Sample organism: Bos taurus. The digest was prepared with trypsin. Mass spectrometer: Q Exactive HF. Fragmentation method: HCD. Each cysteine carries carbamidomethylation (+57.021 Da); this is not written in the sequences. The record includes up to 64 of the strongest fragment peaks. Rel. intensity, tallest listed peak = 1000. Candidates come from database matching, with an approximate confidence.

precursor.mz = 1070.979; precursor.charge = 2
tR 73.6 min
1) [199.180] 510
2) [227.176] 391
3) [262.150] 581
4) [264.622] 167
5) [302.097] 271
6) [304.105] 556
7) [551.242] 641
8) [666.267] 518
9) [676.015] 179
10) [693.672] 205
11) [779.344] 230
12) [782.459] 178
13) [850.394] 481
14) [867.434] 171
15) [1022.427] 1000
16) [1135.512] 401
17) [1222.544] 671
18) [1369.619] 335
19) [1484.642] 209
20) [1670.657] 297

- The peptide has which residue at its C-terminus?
  Arginine, written R.

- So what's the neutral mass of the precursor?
  Take the m/z, subtract 1.00728, multiply what remains by 2, and you get 2139.943 Da.

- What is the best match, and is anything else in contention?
  LLEDGEDFSLGDALDSSN(deam)SR
How sure: very strong
Lower-ranked matches: none

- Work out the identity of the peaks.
    199.180 a(2)
  227.176 b(2)
  262.150 y(2)
  302.097 int. EDG
  551.242 y(5)
  666.267 y(6)
  779.344 y(7)
  850.394 y(8)
  1022.427 y(10)
  1135.512 y(11)
  1222.544 y(12)
  1369.619 y(13)
  1484.642 y(14)

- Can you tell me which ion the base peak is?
  The ion at m/z 1022.427 is y(10), corresponding to the last 10 residues (GDALDSSNSR), charge 1+.

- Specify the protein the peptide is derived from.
  KRT18 protein (KRT18, A6H7D3), residues 395 to 414; number of other genes with the same peptide: 1.

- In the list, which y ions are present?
  y2, y5, y6, y7, y8, y10, y11, y12, y13 and y14.

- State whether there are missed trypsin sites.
  No missed sites.